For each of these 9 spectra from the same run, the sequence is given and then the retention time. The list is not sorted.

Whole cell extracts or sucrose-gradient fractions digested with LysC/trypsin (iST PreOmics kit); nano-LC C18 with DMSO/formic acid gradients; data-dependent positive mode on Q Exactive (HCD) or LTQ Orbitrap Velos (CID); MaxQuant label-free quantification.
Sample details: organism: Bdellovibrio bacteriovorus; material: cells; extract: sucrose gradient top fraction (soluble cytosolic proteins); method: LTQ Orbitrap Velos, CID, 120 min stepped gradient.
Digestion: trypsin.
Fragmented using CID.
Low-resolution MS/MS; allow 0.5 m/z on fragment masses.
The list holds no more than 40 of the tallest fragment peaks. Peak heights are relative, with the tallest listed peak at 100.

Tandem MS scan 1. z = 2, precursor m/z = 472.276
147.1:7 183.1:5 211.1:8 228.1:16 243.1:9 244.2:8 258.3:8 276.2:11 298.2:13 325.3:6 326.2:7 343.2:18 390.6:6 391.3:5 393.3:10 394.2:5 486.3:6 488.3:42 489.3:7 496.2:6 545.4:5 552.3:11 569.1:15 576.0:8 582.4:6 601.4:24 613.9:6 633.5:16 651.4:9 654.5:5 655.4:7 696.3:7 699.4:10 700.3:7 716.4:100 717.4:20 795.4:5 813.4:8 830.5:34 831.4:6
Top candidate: LNDLIVEK
Posterior probability: 0.99
Could also be: -
Explained peaks:
m/z 147.1: y(1)
m/z 276.2: y(2)
m/z 488.3: y(4)
m/z 601.4: y(5)
m/z 716.4: y(6)
m/z 830.5: y(7)
m/z 228.1: b(2)
m/z 343.2: b(3)
m/z 699.4: y(6)-NH3
m/z 813.4: y(7)-NH3
m/z 211.1: b(2)-NH3
m/z 325.3: b(3)-H2O
m/z 326.2: b(3)-NH3
m/z 552.3: b(5)-NH3
m/z 651.4: b(6)-NH3
m/z 489.3: y(4) 13C
m/z 717.4: y(6) 13C
m/z 831.4: y(7) 13C
Recorded at 70.7 min

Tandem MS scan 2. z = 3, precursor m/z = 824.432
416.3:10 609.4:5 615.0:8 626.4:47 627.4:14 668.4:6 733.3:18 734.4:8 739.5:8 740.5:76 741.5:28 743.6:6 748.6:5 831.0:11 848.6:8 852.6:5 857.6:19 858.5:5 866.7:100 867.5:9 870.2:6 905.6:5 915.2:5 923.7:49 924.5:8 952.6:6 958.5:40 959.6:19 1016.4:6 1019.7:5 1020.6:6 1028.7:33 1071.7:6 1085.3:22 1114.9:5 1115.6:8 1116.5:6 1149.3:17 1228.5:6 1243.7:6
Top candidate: KDESSDAPWVLGDLFANPLLQR
Posterior probability: 0.90
Could also be: -
Explained peaks:
m/z 416.3: y(3)
m/z 626.4: y(5)
m/z 740.5: y(6)
m/z 958.5: y(8)
m/z 1071.7: y(9)
m/z 1243.7: y(11)
m/z 870.2: y(15) 2+
m/z 905.6: y(16) 2+
m/z 1114.9: y(20) 2+
m/z 733.3: b(7)
m/z 1016.4: b(9)
m/z 1115.6: b(10)
m/z 1228.5: b(11)
m/z 615.0: b(11) 2+
m/z 831.0: b(15) 2+
m/z 866.7: b(16) 2+
m/z 923.7: b(17) 2+
m/z 1028.7: b(19) 2+
m/z 1085.3: b(20) 2+
m/z 1149.3: b(21) 2+
m/z 609.4: y(5)-NH3
m/z 857.6: b(16)-H2O 2+
m/z 627.4: y(5) 13C
m/z 734.4: b(7) 13C
m/z 741.5: y(6) 13C
m/z 959.6: y(8) 13C
m/z 1116.5: b(10) 13C
Recorded at 135.4 min

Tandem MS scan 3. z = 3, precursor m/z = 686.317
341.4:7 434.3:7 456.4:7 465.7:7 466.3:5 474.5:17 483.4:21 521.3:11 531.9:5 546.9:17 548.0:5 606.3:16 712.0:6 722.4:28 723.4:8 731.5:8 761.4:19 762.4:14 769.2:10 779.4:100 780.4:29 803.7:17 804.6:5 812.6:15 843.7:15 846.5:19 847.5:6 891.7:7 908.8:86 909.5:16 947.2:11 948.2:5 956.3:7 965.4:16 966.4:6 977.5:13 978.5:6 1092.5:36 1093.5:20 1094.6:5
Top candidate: KLVDQFDMDWGSNSGTEK
Posterior probability: 0.99
Could also be: -
Explained peaks:
m/z 434.3: y(4)
m/z 521.3: y(5)
m/z 722.4: y(7)
m/z 779.4: y(8)
m/z 483.4: y(9) 2+
m/z 606.3: y(11) 2+
m/z 908.8: y(16) 2+
m/z 341.4: b(3)
m/z 456.4: b(4)
m/z 731.5: b(6)
m/z 846.5: b(7)
m/z 977.5: b(8)
m/z 1092.5: b(9)
m/z 546.9: b(9) 2+
m/z 712.0: b(12) 2+
m/z 769.2: b(13) 2+
m/z 812.6: b(14) 2+
m/z 891.7: b(16) 2+
m/z 761.4: y(8)-H2O
m/z 531.9: y(10)-H2O 2+
m/z 965.4: y(9) or y(17) 2+
m/z 723.4: y(7) 13C
m/z 780.4: y(8) 13C
m/z 847.5: b(7) 13C
m/z 978.5: b(8) 13C
m/z 1093.5: b(9) 13C
Recorded at 105.0 min

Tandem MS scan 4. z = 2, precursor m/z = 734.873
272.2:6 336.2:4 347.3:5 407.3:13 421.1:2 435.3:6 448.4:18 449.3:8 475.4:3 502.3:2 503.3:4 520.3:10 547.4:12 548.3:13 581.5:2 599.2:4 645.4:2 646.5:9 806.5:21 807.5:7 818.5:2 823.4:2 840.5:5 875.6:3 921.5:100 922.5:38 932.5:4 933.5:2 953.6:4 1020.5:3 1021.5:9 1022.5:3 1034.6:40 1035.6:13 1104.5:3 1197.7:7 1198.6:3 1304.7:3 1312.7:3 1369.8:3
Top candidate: VGDYIDC[Carbamidomethyl]VVTSIK
Posterior probability: 0.99
Could also be: -
Explained peaks:
m/z 347.3: y(3)
m/z 448.4: y(4)
m/z 547.4: y(5)
m/z 646.5: y(6)
m/z 806.5: y(7)
m/z 921.5: y(8)
m/z 1034.6: y(9)
m/z 1197.7: y(10)
m/z 1312.7: y(11)
m/z 1369.8: y(12)
m/z 272.2: b(3)
m/z 435.3: b(4)
m/z 548.3: b(5)
m/z 823.4: b(7)
m/z 1021.5: b(9)
m/z 645.4: b(6)-H2O
m/z 1104.5: b(10)-H2O
m/z 1304.7: b(12)-H2O
m/z 407.3: a(4)
m/z 520.3: a(5)
m/z 807.5: y(7) 13C
m/z 1022.5: b(9) 13C
m/z 1035.6: y(9) 13C
m/z 1198.6: y(10) 13C
Recorded at 118.2 min

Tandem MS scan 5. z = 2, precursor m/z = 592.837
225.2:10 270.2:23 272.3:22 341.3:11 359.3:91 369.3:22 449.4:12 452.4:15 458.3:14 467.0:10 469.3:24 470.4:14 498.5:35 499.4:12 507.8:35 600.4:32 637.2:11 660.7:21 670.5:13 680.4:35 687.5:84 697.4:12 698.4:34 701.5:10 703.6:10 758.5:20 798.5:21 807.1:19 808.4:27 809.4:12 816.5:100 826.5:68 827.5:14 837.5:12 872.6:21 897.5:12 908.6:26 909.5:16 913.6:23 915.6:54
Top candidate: GIVVESIQSPR
Posterior probability: 0.99
Could also be: -
Explained peaks:
m/z 272.3: y(2)
m/z 359.3: y(3)
m/z 600.4: y(5)
m/z 687.5: y(6)
m/z 816.5: y(7)
m/z 915.6: y(8)
m/z 458.3: y(8) 2+
m/z 507.8: y(9) 2+
m/z 270.2: b(3)
m/z 369.3: b(4)
m/z 698.4: b(7)
m/z 826.5: b(8)
m/z 913.6: b(9)
m/z 469.3: y(4)-H2O
m/z 798.5: y(7)-H2O
m/z 897.5: y(8)-H2O
m/z 680.4: b(7)-H2O
m/z 341.3: a(4) or y(3)-H2O
m/z 670.5: y(6)-NH3 or a(7)
m/z 827.5: b(8) 13C
Recorded at 78.7 min

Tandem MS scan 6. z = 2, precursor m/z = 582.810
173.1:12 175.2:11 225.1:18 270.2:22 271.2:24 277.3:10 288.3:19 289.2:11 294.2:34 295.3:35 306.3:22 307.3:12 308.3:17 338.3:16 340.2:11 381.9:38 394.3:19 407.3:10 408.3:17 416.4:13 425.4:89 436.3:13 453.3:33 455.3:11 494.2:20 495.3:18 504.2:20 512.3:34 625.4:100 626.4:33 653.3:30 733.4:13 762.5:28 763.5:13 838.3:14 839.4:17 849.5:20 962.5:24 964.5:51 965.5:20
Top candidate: TVDSHISHIR
Posterior probability: 0.99
Could also be: -
Explained peaks:
m/z 175.2: y(1)
m/z 288.3: y(2)
m/z 512.3: y(4)
m/z 625.4: y(5)
m/z 762.5: y(6)
m/z 381.9: y(6) 2+
m/z 849.5: y(7)
m/z 964.5: y(8)
m/z 653.3: b(6)
m/z 270.2: y(2)-H2O
m/z 271.2: y(2)-NH3
m/z 407.3: y(3)-H2O
m/z 408.3: y(3)-NH3
m/z 494.2: y(4)-H2O
m/z 416.4: y(7)-H2O 2+
m/z 173.1: a(2)
m/z 962.5: a(9)
m/z 425.4: y(3) or y(7) 2+
m/z 626.4: y(5) 13C
m/z 763.5: y(6) 13C
m/z 965.5: y(8) 13C
Recorded at 34.2 min

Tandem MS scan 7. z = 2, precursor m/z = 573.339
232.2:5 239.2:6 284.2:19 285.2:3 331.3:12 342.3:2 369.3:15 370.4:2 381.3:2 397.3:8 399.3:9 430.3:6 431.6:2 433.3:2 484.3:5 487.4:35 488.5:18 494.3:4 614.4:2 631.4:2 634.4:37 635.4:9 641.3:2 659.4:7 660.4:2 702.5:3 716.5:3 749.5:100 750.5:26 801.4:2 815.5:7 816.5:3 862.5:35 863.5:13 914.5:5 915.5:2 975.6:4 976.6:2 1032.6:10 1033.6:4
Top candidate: IGLIDFGVVGR
Posterior probability: 0.99
Could also be: -
Explained peaks:
m/z 232.2: y(2)
m/z 331.3: y(3)
m/z 430.3: y(4)
m/z 487.4: y(5)
m/z 634.4: y(6)
m/z 749.5: y(7)
m/z 862.5: y(8)
m/z 975.6: y(9)
m/z 1032.6: y(10)
m/z 284.2: b(3)
m/z 397.3: b(4)
m/z 659.4: b(6)
m/z 716.5: b(7)
m/z 815.5: b(8)
m/z 914.5: b(9)
m/z 494.3: b(5)-H2O
m/z 641.3: b(6)-H2O
m/z 369.3: a(4)
m/z 484.3: a(5)
m/z 631.4: a(6)
m/z 635.4: y(6) 13C
m/z 660.4: b(6) 13C
m/z 750.5: y(7) 13C
m/z 816.5: b(8) 13C
m/z 863.5: y(8) 13C
m/z 915.5: b(9) 13C
m/z 976.6: y(9) 13C
m/z 1033.6: y(10) 13C
Recorded at 123.6 min

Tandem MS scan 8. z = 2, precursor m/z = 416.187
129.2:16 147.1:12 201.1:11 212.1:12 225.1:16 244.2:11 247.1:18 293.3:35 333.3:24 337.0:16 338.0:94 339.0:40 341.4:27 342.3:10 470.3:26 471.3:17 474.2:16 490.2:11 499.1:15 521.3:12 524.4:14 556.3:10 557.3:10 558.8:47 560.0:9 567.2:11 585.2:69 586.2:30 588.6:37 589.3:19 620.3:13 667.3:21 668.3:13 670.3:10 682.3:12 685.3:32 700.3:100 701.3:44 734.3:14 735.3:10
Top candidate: MDDHSVK
Posterior probability: 0.99
Could also be: -
Explained peaks:
m/z 147.1: y(1)
m/z 333.3: y(3)
m/z 470.3: y(4)
m/z 585.2: y(5)
m/z 293.3: y(5) 2+
m/z 700.3: y(6)
m/z 247.1: b(2)
m/z 499.1: b(4)
m/z 685.3: b(6)
m/z 129.2: y(1)-H2O
m/z 682.3: y(6)-H2O
m/z 667.3: b(6)-H2O
m/z 701.3: y(6) 13C
Recorded at 22.8 min

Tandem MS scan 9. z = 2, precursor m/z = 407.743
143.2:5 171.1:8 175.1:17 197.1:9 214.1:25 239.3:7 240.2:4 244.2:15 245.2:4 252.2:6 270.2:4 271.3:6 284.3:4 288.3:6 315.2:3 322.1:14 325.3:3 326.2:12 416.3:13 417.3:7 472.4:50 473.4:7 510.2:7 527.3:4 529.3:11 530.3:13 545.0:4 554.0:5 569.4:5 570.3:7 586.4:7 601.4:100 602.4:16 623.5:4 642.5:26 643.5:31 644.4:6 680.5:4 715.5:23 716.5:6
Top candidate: VNEALLR
Posterior probability: 0.99
Could also be: -
Explained peaks:
m/z 175.1: y(1)
m/z 288.3: y(2)
m/z 472.4: y(4)
m/z 601.4: y(5)
m/z 715.5: y(6)
m/z 214.1: b(2)
m/z 527.3: b(5)
m/z 270.2: y(2)-H2O
m/z 197.1: b(2)-NH3
m/z 325.3: b(3)-H2O
m/z 326.2: b(3)-NH3
m/z 510.2: b(5)-NH3
m/z 623.5: b(6)-NH3
m/z 315.2: a(3)
m/z 473.4: y(4) 13C
m/z 602.4: y(5) 13C
m/z 716.5: y(6) 13C
Recorded at 53.4 min